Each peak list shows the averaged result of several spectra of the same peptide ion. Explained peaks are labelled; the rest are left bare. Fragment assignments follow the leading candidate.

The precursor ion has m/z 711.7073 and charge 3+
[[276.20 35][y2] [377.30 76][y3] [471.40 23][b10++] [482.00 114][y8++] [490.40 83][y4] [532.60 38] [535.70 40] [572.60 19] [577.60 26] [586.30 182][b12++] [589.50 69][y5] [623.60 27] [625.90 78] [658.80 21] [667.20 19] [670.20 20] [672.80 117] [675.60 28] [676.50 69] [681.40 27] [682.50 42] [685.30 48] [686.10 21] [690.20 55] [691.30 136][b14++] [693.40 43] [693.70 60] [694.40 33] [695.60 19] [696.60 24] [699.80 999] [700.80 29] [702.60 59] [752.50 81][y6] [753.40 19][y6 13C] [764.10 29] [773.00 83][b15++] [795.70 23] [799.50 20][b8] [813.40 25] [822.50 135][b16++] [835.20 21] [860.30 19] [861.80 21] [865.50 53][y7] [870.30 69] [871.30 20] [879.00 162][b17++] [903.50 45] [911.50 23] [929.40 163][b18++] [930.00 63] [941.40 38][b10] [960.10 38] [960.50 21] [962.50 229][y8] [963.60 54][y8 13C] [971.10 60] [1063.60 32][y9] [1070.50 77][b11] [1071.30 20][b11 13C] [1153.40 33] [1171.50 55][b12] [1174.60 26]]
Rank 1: VPISESDAAAETPLYVITTR [0.99]
Mods: none
Elemental formula: C94H153N23O33
Theoretical neutral mass: 2132.1001 Da
Matched intensity: 44%
Cleavages seen: 10 of 19
Protein match: Eukaryotic translation initiation factor 3 subunit I (sum1, P79083)
Protein positions: 127-146

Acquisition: The sample analysed here came from Schizosaccharomyces pombe. The fragmentation method was CID. Fragment masses are of low resolution, good to about 0.5 m/z.